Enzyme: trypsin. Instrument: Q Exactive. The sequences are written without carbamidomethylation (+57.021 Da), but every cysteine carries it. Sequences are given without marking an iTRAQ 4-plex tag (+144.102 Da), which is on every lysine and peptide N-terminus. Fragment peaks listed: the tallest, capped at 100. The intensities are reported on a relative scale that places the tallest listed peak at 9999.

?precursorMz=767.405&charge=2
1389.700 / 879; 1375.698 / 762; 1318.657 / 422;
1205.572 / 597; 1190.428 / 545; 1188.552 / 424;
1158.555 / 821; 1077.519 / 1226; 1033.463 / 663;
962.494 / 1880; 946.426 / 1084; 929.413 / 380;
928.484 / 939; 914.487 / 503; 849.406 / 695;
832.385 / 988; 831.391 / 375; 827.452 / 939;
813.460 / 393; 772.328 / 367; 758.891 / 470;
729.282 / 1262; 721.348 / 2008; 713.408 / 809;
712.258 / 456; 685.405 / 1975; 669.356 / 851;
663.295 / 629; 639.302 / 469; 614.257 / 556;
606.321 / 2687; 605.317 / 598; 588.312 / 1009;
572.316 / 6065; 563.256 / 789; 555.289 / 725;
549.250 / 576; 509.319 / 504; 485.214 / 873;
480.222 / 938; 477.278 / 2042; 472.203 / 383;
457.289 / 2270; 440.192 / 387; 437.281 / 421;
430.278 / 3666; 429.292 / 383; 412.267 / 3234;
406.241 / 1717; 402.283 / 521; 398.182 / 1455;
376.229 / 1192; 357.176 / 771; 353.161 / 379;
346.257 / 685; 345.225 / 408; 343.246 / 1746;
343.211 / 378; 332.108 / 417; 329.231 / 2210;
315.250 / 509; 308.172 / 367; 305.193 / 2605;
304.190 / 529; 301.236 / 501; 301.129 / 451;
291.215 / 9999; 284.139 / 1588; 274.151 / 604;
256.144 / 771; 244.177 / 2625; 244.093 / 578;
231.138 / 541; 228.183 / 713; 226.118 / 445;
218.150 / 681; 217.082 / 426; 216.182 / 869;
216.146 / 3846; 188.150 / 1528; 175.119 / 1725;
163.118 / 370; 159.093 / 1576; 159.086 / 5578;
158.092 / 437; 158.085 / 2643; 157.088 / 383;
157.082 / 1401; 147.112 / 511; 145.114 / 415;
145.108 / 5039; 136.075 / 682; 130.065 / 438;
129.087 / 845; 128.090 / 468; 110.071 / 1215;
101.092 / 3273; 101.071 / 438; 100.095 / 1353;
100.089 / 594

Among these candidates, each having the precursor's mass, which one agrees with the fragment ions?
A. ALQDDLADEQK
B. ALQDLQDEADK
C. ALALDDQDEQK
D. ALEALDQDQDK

Candidate B. Series b and y, matched ions: 9 for A, 17 for B, 5 for C and 6 for D.

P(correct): 99%
Labelled peaks: 101.071 immonium Q; 145.108 cleaved tag; 188.150 a1; 216.146 b1; 291.215 y1; 301.236 a2; 329.231 b2; 357.176 internal LQD; 406.241 y2; 429.292 a3; 457.289 b3; 472.203 internal DLQD; 477.278 y3; 555.289 b4-NH3; 572.316 b4; 588.312 y4-H2O; 606.321 y4; 685.405 b5; 721.348 y5; 758.891 precursor-NH3(2+); 813.460 b6; 831.391 y6-H2O; 832.385 y6-NH3; 849.406 y6; 928.484 b7; 962.494 y7; 1077.519 y8; 1188.552 y9-NH3; 1205.572 y9; 1318.657 y10